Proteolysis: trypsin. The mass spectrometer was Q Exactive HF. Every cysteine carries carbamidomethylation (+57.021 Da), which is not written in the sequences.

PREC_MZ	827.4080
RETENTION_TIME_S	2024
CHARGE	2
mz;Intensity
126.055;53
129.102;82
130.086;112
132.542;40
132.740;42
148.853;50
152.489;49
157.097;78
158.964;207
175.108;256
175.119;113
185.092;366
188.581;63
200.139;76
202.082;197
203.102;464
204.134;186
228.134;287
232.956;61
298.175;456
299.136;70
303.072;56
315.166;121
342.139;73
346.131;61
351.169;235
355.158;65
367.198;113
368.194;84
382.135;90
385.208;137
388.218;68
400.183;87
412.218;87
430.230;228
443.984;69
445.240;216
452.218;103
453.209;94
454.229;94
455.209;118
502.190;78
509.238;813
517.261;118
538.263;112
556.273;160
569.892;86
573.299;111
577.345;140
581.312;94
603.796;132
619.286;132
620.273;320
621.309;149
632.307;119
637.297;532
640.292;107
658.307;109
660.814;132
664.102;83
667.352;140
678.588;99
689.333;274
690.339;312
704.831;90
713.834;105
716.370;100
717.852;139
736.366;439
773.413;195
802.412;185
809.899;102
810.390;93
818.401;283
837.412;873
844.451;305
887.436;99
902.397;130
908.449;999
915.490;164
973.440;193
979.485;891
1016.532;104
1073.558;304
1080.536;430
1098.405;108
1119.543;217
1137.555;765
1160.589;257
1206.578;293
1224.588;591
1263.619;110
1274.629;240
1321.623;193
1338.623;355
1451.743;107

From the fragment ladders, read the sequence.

Precursor m/z 827.4080, charge 2+, neutral mass 1652.801 Da.

y ions read from the C-terminal end; the starting point is water plus a proton (19.018):
y2 204.134: +185.116 = a mass that would fit G + K
y3 351.169: +147.035 = M(+15.99)
y4 452.218: +101.049 = T
y5 509.238: +57.020 = G
y6 637.297: +128.059 = Q
y7 736.366: +99.069 = V
y8 837.412: +101.046 = T
y9 908.449: +71.037 = A
y10 979.485: +71.036 = A
y11 1080.536: +101.051 = T
y12 1137.555: +57.019 = G
y13 1224.588: +87.033 = S
y14 1338.623: +114.035 = N
Last y -> MH+ (whole peptide): 315.19 = an unassigned stretch

Reading the b ions from the N-terminus, with a proton (1.007) as the start:
b2 203.102: +202.095 = a mass that would fit A + M, or T + T
b4 430.230: +227.128 = a mass that would fit A + R, or L/I + N, or Q + V
b5 517.261: +87.031 = S

The complement of y 1338.623 lies 113.09 from b 203.102: L/I

These steps get as far as <202.095>LNSGTAATVQGTM[+15.9949]<185.116>, leaving the gaps open. L stands for leucine or isoleucine, which have the same mass.

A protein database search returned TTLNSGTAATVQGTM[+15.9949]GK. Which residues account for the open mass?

202.095 = TT (calculated 202.095)
185.116 = GK (calculated 185.116)
Its calculated mass is 1652.804 Da, and the precursor gives 1652.801.

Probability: 99%
Ion assignments: y2+ (204.134), y3+ (351.169), y4+ (452.218), y5+ (509.238), y6+ (637.297), y7+ (736.366), y8+ (837.412), y9+ (908.449), y10+ (979.485), y11+ (1080.536), y12+ (1137.555), y13+ (1224.588), y14+ (1338.623), b2+ (203.102), b4+ (430.230), b5+ (517.261), y1-H2O+ (129.102), y1-NH3+ (130.086), y4-CH4SO+ (388.218), y5-CH4SO+ (445.240), y6-CH4SO+ (573.299), y6-H2O+ (619.286), y6-NH3+ (620.273), y8-CH4SO+ (773.413), y9-CH4SO+ (844.451), y10-CH4SO+ (915.490), y11-CH4SO+ (1016.532), y12-CH4SO+ (1073.558), y12-H2O+ (1119.543), y13-CH4SO+ (1160.589), y13-H2O+ (1206.578), y13-H2O++ (603.796), y14-CH4SO+ (1274.629), y14-H2O++ (660.814), y15-NH3++ (717.852), b2-H2O+ (185.092), b3-H2O+ (298.175), b4-H2O+ (412.218), b6-H2O+ (556.273), b7-NH3+ (658.307), a2+ (175.108), p-H2O++ (818.401), internal LN-CO (200.139), internal NS (202.082), internal LN (228.134), internal LNS (315.166)